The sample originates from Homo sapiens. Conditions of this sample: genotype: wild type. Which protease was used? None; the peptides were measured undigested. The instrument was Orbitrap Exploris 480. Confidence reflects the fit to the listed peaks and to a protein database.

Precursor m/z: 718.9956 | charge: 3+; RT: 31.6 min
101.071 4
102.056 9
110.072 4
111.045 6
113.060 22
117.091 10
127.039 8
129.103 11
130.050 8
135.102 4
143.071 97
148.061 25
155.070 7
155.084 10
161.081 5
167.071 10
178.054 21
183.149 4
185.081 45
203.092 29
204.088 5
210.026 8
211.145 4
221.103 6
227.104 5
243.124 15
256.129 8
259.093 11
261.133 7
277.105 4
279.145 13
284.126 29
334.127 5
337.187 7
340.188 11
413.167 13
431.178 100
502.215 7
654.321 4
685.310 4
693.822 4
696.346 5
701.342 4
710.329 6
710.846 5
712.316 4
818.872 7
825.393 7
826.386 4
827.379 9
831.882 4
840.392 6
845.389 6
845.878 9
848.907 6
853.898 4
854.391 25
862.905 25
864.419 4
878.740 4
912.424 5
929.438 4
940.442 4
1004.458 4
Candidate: LPEPMQESKAEGNNQAPGEE
ID confidence: 99%
Other possibilities: -
Elemental formula: C88H139N25O36S | Explained intensity: 42% | Species: Homo sapiens | Neutral mass: 2153.965 Da | Order not fixed by the main ion series: L1-P2, P4-Q6, K9-Q15
Annotation: 431.18: y4; 284.13: int(PGE); 148.06: y1; 854.39: b16-NH3²⁺; 862.91: b16²⁺; 413.17: y4-H2O; 259.09: y2-H2O; 340.19: b3; 827.38: b15²⁺; 102.06: immonium E; 130.05: y1-H2O; 502.22: y5; 818.87: b15-NH3²⁺; 825.39: b7; 334.13: y3; 912.42: b8; 696.35: b6; 211.15: b2; 853.90: b16-H2O²⁺; 183.15: a2; 101.07: immonium Q; 1004.46: b19²⁺; 277.11: y2